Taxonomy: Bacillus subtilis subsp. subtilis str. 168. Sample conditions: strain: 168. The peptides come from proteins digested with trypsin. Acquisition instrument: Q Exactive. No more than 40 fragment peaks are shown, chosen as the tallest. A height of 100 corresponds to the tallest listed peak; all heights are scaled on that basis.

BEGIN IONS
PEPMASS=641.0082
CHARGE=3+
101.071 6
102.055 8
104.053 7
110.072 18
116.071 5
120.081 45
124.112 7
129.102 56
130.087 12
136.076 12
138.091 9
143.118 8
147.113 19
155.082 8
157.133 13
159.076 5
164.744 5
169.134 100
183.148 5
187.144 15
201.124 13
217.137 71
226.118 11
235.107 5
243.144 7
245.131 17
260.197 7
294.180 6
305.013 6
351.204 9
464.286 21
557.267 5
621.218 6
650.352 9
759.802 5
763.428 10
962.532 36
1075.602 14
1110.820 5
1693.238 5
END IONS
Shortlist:
1. LMEETNKIGAALADLGFK [99%]
Modified residues: none
Molecular formula: C85H141N21O27S
Mass error: +0.1 ppm
Explained intensity: 55%
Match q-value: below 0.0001
Source protein: Uncharacterized acyl--CoA ligase YtcI (ytcI, C0SPB0)
Position in protein: 48-65
Protein's organism: Bacillus subtilis
Residues the ladder does not order: L1-M2, E3-K7, G9-A11, A13-D14
Explained peaks: 102.055 -> Imm-E | 104.053 -> Imm-M | 120.081 -> Imm-F | 129.102 -> y1-H2O | 130.087 -> y1-NH3 | 147.113 -> y1 | 217.137 -> a2 | 243.144 -> int(NK) | 245.131 -> b2 | 294.180 -> y2 | 351.204 -> y3 | 464.286 -> y4 | 650.352 -> y6 | 763.428 -> y7 | 962.532 -> y10 | 1075.602 -> y11